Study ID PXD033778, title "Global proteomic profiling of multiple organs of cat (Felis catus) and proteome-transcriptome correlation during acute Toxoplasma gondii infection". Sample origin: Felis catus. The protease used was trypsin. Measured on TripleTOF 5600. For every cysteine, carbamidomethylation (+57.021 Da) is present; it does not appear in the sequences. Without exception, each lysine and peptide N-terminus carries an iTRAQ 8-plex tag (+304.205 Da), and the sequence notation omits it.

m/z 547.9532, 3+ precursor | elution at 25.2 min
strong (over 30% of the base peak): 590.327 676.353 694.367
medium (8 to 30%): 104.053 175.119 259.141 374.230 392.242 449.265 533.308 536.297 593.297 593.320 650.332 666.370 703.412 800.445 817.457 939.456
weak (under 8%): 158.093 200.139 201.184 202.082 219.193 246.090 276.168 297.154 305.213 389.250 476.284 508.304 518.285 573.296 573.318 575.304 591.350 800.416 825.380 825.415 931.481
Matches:
- SGSGTMNLGGSLTR (confidence 0.99)
Modifications: only the fixed ones; Monoisotopic mass: 1640.8459 Da; Precursor error: -4.9 ppm; Cleavages seen: 13 of 13; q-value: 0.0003; Organism: Felis catus; Observed mass: 1640.838 Da
Fragment assignments: 104.053 (imm. M) | 158.093 (y1-NH3) | 175.119 (y1) | 202.082 (GSG internal) | 246.090 (MN internal) | 259.141 (y2-NH3) | 276.168 (y2) | 305.213 (whole tag) | 389.250 (y3) | 392.242 (b1) | 449.265 (b2) | 476.284 (y4) | 508.304 (a3) | 518.285 (b3-H2O) | 533.308 (y5) | 536.297 (b3) | 573.296 (y6-NH3) | 575.304 (b4-H2O) | 590.327 (y6) | 593.320 (b4) | 666.370 (a5) | 676.353 (b5-H2O) | 694.367 (b5) | 703.412 (y7) | 800.416 (y8-NH3) | 817.457 (y8) | 825.415 (b6) | 931.481 (y9-NH3) | 939.456 (b7)